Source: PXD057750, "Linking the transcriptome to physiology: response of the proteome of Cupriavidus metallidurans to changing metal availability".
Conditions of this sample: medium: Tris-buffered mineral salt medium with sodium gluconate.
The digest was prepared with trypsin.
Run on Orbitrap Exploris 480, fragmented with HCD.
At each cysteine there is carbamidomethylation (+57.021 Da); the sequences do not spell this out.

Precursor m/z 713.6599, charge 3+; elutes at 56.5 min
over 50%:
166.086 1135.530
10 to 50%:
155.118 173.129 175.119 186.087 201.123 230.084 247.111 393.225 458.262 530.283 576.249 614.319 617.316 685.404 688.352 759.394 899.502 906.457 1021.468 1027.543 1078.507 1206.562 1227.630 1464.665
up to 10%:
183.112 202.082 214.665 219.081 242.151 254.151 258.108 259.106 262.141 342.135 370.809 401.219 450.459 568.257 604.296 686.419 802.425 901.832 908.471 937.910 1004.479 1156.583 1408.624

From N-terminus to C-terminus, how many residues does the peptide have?
23 residues long.

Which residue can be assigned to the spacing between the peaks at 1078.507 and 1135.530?
Gap of 57.023 observed, consistent with residue mass 57.021 for glycine (G).

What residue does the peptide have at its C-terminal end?
Residue: arginine (R).

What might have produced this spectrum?
VM[Oxidation]AGGSGVGSNAGGDFAASHFAR
P(correct): 0.99

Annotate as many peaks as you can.
y1 = 175.119; y3 = 393.225; y4 = 530.283; y5 = 617.316; y6 = 688.352; y7 = 759.394; y8 = 906.457; y10 = 1078.507; y11 = 1135.530; y12 = 1206.562; y15 = 1464.665; b2 = 247.111; b7 = 576.249; b2-CH4SO = 183.112; b3-CH4SO = 254.151; internal NA = 186.087; internal SN = 202.082; internal M[Oxidation]A = 219.081; internal GSN = 259.106

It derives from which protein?
Metallo-beta-lactamase superfamily protein (Rmet_0101, Q1LS89), residues 126 to 148.

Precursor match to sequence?
The theoretical value, m/z 713.6606, yields a relative error of -1.0 ppm.

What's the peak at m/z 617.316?
m/z 617.316, ion y5, the last 5 residues (SHFAR), charge 1+.

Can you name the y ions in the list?
y1, y3, y4, y5, y6, y7, y8, y10, y11, y12 and y15.